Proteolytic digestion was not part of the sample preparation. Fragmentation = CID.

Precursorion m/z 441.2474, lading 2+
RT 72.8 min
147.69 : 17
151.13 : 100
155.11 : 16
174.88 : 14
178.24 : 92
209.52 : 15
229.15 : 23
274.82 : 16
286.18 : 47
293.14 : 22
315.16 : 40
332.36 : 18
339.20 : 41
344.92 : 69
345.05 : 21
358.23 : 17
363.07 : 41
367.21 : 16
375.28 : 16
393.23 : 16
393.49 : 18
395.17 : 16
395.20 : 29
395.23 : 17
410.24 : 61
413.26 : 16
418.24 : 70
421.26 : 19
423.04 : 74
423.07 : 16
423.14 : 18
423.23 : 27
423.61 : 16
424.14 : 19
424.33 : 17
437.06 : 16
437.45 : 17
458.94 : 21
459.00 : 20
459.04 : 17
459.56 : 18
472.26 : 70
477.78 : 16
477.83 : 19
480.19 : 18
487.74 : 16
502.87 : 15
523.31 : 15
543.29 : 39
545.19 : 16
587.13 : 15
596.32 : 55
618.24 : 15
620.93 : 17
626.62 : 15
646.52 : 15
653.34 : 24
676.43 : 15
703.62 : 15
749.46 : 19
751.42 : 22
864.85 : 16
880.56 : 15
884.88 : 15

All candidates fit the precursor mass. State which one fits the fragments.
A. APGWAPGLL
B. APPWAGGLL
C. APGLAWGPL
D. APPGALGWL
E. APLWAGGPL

APGLAWGPL, option C.

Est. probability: 99%
Labelled peaks: [(472.26, "y4"), (410.24, "b5"), (596.32, "b6"), (286.18, "y3"), (339.20, "b4"), (543.29, "y5"), (653.34, "b7"), (229.15, "y2")]